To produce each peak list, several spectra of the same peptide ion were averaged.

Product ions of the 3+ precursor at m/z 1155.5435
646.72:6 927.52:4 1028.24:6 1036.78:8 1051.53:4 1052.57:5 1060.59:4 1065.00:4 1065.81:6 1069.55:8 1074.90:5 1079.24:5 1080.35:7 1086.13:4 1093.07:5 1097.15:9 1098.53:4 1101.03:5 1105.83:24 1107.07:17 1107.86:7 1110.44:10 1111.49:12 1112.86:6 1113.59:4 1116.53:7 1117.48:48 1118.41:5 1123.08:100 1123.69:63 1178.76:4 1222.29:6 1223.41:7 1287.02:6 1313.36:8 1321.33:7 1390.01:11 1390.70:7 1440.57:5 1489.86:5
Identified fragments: 1123.08 p-H3PO4+++, 1390.01 y24-H3PO4++, 1069.55 b28+++, 1036.78 b28-H3PO4+++, 1321.33 y23-H3PO4++, 1223.41 b11, 1222.29 y21++, 1065.00 y18++
Best hit: LTAMATHS[Phospho]ESNLSC[Carbamidomethyl]FAQEDIAIC[Carbamidomethyl]RPHLAIK
ID confidence: uncertain
Could also be: LTAMAT[Phospho]HSESNLSC[Carbamidomethyl]FAQEDIAIC[Carbamidomethyl]RPHLAIK [outside chance]; LTAMATHSES[Phospho]NLSC[Carbamidomethyl]FAQEDIAIC[Carbamidomethyl]RPHLAIK [outside chance]; LT[Phospho]AMATHSESNLSC[Carbamidomethyl]FAQEDIAIC[Carbamidomethyl]RPHLAIK [outside chance]
Positional isomers that this scan does not fully resolve.

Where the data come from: The sample material stems from Plasmodium falciparum. Ions fragmented via CID. Expect fragment mass errors of up to 0.5 m/z.